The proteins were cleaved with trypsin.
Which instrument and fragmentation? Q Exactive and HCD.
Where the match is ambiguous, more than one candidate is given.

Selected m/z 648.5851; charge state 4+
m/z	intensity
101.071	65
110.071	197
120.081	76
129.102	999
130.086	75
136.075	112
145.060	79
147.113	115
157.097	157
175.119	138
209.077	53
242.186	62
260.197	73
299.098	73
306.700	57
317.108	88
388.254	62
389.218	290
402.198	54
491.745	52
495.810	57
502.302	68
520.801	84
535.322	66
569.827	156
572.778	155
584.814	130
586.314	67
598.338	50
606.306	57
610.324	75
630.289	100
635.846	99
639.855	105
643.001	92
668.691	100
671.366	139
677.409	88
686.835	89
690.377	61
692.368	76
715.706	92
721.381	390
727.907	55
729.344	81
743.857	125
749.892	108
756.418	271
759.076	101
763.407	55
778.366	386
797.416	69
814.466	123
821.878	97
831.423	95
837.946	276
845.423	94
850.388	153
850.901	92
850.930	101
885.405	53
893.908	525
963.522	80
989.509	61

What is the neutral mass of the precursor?
2590.311 Da, found by subtracting 1.00728 from the m/z and multiplying the difference by 4.

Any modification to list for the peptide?
No, there is none to report.

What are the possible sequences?
  GGSDISASNKYGLATEGTRHTLTVR - 99%

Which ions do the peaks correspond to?
  110.071 immonium H
  136.075 immonium Y
  175.119 y1
  299.098 b4-H2O
  317.108 b4
  520.801 y9²⁺
  635.846 y11²⁺
  668.691 y18³⁺
  671.366 y12²⁺
  692.368 y19³⁺
  721.381 y20³⁺
  727.907 y13²⁺
  756.418 y14²⁺
  759.076 y21³⁺
  797.416 y22³⁺
  837.946 y15²⁺

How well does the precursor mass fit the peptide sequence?
Error +0.5 ppm vs. calculated m/z 648.5848.

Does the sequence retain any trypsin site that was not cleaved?
No cut occurred after K10 and R19, so the count is 2.

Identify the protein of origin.
Myosin-binding protein C, cardiac-type (MYBPC3, Q14896), residues 45 to 69.